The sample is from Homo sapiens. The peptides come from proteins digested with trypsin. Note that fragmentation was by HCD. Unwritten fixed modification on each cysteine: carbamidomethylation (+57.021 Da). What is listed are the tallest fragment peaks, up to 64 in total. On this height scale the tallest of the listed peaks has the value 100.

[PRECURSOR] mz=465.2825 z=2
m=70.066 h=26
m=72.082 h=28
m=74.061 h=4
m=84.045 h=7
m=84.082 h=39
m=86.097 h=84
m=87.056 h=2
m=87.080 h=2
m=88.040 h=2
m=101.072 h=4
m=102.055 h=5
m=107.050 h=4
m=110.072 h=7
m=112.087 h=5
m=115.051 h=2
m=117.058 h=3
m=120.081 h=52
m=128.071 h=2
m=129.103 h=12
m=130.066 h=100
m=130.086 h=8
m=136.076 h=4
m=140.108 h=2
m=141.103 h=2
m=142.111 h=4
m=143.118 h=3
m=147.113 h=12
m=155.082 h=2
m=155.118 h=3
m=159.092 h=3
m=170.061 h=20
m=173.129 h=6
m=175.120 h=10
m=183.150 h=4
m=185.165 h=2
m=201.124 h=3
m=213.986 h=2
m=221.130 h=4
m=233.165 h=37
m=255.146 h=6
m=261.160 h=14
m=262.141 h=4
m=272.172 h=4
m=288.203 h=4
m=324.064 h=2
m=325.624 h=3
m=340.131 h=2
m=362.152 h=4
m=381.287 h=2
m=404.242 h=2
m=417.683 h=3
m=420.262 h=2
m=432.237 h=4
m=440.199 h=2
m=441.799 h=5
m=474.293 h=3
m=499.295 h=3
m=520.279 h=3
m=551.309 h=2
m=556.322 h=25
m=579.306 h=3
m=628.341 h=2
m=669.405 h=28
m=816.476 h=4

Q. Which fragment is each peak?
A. {"70.07": "imm(P)", "86.10": "imm(L/I)", "87.06": "imm(N)", "112.09": "imm(R-NH3)", "120.08": "imm(F)", "175.12": "y1", "233.17": "a2", "255.15": "y2-NH3", "261.16": "b2", "272.17": "y2", "499.30": "y4", "556.32": "y5", "669.41": "y6", "816.48": "y7"}

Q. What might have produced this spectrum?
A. LFIGNLPR
Posterior probability: 0.99
Not ruled out: -

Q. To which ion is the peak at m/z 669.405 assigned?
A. Ion: y6. m/z: 669.405. Corresponds to the last 6 residues (IGNLPR), charge 1+.